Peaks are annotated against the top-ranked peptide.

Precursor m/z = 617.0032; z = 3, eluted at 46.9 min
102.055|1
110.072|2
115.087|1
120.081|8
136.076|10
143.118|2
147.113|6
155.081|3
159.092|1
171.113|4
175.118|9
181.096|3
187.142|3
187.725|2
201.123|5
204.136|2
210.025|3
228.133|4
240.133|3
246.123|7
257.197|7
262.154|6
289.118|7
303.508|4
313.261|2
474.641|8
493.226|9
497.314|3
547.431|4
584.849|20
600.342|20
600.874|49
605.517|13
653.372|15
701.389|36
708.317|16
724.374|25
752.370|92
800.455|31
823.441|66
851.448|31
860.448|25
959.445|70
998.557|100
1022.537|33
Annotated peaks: 175.118: y1, 600.342: y5, 701.389: y6, 800.455: y7, 998.557: y9, 752.370: b6, 851.448: b7, 724.374: a6, 823.441: a7, 201.123: internal TV, 120.081: imm(F), 136.076: imm(Y)
Sequence: GRDIYFVPTVTSQPLR 0.90
Mods: none | Formula: C84H133N23O24 | Theoretical neutral mass: 1847.9894 Da | Residues whose order the peaks leave open: G1-F6, P8-T9, S12-L15

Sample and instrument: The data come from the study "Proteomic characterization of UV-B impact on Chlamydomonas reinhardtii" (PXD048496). Biological source: Chlamydomonas reinhardtii. Sample details: material: cells, membrane-enriched pellet; treatment: UV-B; time: 16 h; medium: High Salt Medium. enzyme=trypsin. The instrument was Q Exactive HF.